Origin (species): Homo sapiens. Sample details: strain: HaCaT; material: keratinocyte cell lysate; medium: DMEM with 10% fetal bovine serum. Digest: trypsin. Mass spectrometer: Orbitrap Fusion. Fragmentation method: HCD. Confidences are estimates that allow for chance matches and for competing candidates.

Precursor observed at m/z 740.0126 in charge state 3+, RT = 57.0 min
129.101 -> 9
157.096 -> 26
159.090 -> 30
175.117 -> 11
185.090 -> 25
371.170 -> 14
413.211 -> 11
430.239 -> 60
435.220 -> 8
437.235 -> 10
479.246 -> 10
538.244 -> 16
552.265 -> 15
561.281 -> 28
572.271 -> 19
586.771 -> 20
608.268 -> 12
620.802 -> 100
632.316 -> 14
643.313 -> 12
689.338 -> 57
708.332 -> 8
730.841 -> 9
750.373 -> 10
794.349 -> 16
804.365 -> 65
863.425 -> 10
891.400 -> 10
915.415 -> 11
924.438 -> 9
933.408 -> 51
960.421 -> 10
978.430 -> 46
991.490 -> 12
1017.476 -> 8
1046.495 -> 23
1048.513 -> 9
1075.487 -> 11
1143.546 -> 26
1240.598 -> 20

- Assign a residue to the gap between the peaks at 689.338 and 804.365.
  They sit 115.027 apart, and that matches aspartate (D) (residue mass 115.027).

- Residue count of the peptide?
  A total of 20 residues.

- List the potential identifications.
  SPWSNKYDPPLEDGAMPSAR - 99%

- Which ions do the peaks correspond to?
  175.117 is y1 | 430.239 is y4 | 561.281 is y5 | 632.316 is y6 | 689.338 is y7 | 804.365 is y8 | 933.408 is y9 | 1046.495 is y10 | 1143.546 is y11 | 572.271 is y11 2+ | 1240.598 is y12 | 620.802 is y12 2+ | 924.438 is y17 2+ | 1017.476 is y18 2+ | 185.090 is b2 | 371.170 is b3 | 978.430 is b8 | 1075.487 is b9 | 538.244 is b9 2+ | 586.771 is b10 2+ | 643.313 is b11 2+ | 413.211 is y4-NH3 | 960.421 is b8-H2O | 157.096 is a2 | 437.235 is int. PPLE | 552.265 is int. PPLED | 159.090 is immonium W

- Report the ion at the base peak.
  m/z 620.802 is labelled y12 2+, which refers to the last 12 residues (PPLEDGAMPSAR), charge 2+.